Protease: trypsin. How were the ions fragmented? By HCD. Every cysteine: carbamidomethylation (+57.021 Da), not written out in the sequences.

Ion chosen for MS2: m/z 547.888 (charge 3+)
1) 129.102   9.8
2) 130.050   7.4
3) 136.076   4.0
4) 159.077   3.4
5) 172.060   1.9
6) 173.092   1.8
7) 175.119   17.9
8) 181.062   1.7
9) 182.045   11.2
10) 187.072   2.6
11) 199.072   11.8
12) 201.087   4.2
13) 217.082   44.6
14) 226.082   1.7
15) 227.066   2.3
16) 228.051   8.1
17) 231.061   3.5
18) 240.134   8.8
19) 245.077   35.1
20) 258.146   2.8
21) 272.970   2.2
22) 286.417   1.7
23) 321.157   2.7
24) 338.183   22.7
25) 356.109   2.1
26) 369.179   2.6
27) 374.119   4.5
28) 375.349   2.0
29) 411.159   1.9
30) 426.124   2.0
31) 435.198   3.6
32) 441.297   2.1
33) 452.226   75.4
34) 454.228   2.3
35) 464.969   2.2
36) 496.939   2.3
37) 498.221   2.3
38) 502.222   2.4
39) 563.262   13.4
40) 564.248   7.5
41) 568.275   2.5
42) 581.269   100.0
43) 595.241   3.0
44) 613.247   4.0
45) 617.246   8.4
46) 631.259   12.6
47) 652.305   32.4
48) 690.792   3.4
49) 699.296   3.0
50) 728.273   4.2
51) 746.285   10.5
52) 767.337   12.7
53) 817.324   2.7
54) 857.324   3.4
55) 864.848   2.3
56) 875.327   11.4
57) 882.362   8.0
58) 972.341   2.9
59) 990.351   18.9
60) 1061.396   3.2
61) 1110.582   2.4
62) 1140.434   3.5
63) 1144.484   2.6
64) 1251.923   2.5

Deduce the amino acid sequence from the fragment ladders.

Neutral mass 1640.642 Da (precursor m/z 547.888, 3+).

From the C-terminus, the y series, with water plus one proton (19.018) as its origin:
y1 175.119: +156.101 = R
y2 338.183: +163.064 = Y
y3 452.226: +114.043 = N
y4 581.269: +129.043 = E
y5 652.305: +71.036 = A
y6 767.337: +115.032 = D
y7 882.362: +115.025 = D
MH+ - last y ion: 759.29 = residues left unassigned

b fragments, read from the N-terminus, starting with one proton (1.007):
b2 245.077: +244.070 = a mass that would fit D + E, or M(+15.99) + P
b3 374.119: +129.042 = E
b5 631.259: +257.140 = a mass that would fit E + K, or R + T
b7 875.327: +244.068 = a mass that would fit D + E
b8 990.351: +115.024 = D
b9 1061.396: +71.045 = A

Between the cleavages of b 631.259 and y 882.362, by the precursor mass: 129.04 = E

Putting the steps together: [244.070]E[257.140]EDDAENYR. This is not a full sequence.

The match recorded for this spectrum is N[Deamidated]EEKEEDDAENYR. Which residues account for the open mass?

- N[Deamidated]E: calculated 244.070, observed 244.070
- KE: calculated 257.138, observed 257.140
The peptide's calculated mass is 1640.644 Da.

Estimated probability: 0.99
Marked peaks: 136.076 (immonium Y); 159.077 (int DA-CO); 173.092 (int AE-CO); 175.119 (y(1)); 187.072 (int DA); 201.087 (int AE); 217.082 (a(2)); 227.066 (b(2)-H2O); 228.051 (b(2)-NH3); 231.061 (int DD); 240.134 (int EK-H2O); 245.077 (b(2)); 258.146 (int EK); 321.157 (y(2)-NH3); 338.183 (y(2)); 356.109 (b(3)-H2O); 374.119 (b(3)); 435.198 (y(3)-NH3); 452.226 (y(3)); 563.262 (y(4)-H2O); 564.248 (y(4)-NH3); 581.269 (y(4)); 613.247 (b(5)-H2O); 631.259 (b(5)); 652.305 (y(5)); 699.296 (y(11) 2+); 767.337 (y(6)); 857.324 (b(7)-H2O); 875.327 (b(7)); 882.362 (y(7)); 972.341 (b(8)-H2O); 990.351 (b(8)); 1061.396 (b(9))